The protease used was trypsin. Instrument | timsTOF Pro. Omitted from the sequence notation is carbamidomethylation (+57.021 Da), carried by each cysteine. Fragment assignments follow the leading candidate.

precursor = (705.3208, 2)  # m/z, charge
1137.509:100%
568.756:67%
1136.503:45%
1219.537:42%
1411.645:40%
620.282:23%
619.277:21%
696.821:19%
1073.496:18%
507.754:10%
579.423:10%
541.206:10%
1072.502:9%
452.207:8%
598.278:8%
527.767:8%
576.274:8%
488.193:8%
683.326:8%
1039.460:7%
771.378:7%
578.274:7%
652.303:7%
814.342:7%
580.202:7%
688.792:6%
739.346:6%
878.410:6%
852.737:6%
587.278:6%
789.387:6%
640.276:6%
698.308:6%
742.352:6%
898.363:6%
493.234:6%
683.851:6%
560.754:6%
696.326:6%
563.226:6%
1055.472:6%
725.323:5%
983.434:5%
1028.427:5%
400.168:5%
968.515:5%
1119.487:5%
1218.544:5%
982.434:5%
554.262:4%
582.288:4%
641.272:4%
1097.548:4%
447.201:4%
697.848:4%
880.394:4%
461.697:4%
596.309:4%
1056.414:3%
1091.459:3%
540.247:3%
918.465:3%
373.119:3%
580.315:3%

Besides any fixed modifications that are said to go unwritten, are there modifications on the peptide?
Yes, the peptide bears oxidation on M10.

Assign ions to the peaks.
y_4 (541.206) | y_5 (640.276) | y_6 (739.346) | y_8 (982.434) | y_9 (1039.460) | y_10 (1136.503) | y_10 2+ (568.756) | y_11 2+ (619.277) | y_7-CH4SO (789.387) | y_10-CH4SO (1072.502) | y_10-NH3 (1119.487) | y_11-H2O (1219.537) | y_11-CH4SO 2+ (587.278) | precursor-H2O 2+ (696.326) | y_8 13C (983.434)

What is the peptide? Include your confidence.
TATPGENVVM[+15.9949]SCK
Confidence: 99%
Next best: nothing close

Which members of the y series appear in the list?
y4, y5, y6, y8, y9, y10 and y11.